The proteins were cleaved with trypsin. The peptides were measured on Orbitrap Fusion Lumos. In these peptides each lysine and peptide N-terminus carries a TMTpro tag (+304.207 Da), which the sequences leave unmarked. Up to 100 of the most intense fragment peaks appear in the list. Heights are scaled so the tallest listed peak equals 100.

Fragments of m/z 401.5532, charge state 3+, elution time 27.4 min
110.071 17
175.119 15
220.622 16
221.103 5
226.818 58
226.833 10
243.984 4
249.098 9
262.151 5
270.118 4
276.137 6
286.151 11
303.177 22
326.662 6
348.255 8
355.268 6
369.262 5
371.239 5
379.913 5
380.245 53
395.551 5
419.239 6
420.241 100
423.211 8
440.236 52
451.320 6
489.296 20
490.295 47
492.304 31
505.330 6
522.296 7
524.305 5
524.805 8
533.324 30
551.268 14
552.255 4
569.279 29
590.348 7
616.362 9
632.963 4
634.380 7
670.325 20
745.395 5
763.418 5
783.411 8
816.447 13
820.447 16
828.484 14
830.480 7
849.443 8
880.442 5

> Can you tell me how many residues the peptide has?
It has 7 residues.

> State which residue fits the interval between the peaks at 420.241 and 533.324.
The gap equals 113.083 and corresponds to leucine or isoleucine (L/I), which has a residue mass of 113.084.

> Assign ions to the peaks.
y1	175.119
y2	303.177
y3	440.236
y3 2+	220.622
y4	569.279
y5	670.325
y6	783.411
b1	420.241
b2	533.324
b4	763.418
y2-NH3	286.151
y3-NH3	423.211
y4-H2O	551.268
y4-NH3	552.255
y4-H2O 2+	276.137
y5-H2O 2+	326.662
b3-H2O	616.362
a2	505.330
p-H2O 3+	395.551
H immonium	110.071

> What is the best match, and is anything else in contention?
DLTEHQR, high, 99%

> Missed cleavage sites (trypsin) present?
None present.

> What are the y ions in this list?
y1, y2, y3, y4, y5 and y6.